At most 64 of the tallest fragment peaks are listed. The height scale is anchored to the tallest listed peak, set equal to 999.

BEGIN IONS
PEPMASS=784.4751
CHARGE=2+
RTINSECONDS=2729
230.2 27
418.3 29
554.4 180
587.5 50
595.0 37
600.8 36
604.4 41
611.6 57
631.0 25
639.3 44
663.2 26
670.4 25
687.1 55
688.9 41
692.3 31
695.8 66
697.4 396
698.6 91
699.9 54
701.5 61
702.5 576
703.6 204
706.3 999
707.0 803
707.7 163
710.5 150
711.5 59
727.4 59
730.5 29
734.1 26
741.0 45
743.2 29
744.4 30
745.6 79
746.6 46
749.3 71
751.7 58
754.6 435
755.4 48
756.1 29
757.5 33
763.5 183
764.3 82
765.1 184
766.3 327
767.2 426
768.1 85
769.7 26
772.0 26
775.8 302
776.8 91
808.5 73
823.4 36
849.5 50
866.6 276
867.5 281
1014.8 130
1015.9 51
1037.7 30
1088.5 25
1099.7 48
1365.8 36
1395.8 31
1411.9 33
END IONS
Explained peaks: {"y5": 554.4, "b1": 587.5, "b9 2+": 697.4, "b2": 702.5, "b2 isotope": 703.6, "y6": 710.5, "y6 isotope": 711.5, "precursor-H2O 2+": 775.8, "y8-NH3": 849.5, "y8": 866.6, "b5": 1014.8, "b5 isotope": 1015.9}
Top candidate: [TMT6plex]-K[TMT6plex]DVGRPQPGR
Confidence: firm, 99%
Competing matches: none in contention
Modifications: a TMT 6/10/11-plex tag on the N-terminus and a TMT 6/10/11-plex tag on K1 | Elemental formula: C62[13C]8H120N20[15N]2O18 | Share of listed intensity explained: 30% | Order not fixed by the main ion series: V3-G4, P6-G9

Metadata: Organism: Homo sapiens. The protein sample was treated with trypsin for digestion. These are CID spectra acquired on Orbitrap Fusion. Fragment m/z values are accurate only to about 0.5.